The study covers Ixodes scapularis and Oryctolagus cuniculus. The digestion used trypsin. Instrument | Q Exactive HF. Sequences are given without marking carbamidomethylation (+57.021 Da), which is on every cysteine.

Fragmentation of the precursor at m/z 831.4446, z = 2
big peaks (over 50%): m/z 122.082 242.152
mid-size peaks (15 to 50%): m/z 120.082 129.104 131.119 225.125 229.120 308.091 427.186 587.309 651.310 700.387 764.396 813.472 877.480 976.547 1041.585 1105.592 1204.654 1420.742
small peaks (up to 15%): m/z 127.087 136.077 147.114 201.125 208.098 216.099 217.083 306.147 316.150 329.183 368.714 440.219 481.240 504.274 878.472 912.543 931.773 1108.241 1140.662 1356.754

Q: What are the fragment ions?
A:
| m/z | ion |
|---|---|
| 147.114 | y1 +K |
| 504.274 | y4 +DLE |
| 651.310 | y5 +M[+15.9949] |
| 764.396 | y6 +I |
| 877.480 | y7 +L |
| 976.547 | y8 +V |
| 1105.592 | y9 +E |
| 1204.654 | y10 +V |
| 1420.742 | y12 +SE |
| 242.152 | b2 +LQ |
| 329.183 | b3 +S |
| 129.104 | y1-H2O |
| 587.309 | y5-CH4SO |
| 1140.662 | y10-CH4SO |
| 225.125 | b2-NH3 |
| 440.219 | b4-H2O |

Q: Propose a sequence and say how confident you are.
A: LQSEVEVLIM[+15.9949]DLEK
Posterior probability: 99%

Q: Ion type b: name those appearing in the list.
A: b2 and b3.

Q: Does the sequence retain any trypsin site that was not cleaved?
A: Missed sites: 0.

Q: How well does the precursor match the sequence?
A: The calculated m/z is 831.4369, so the error is +9.2 ppm.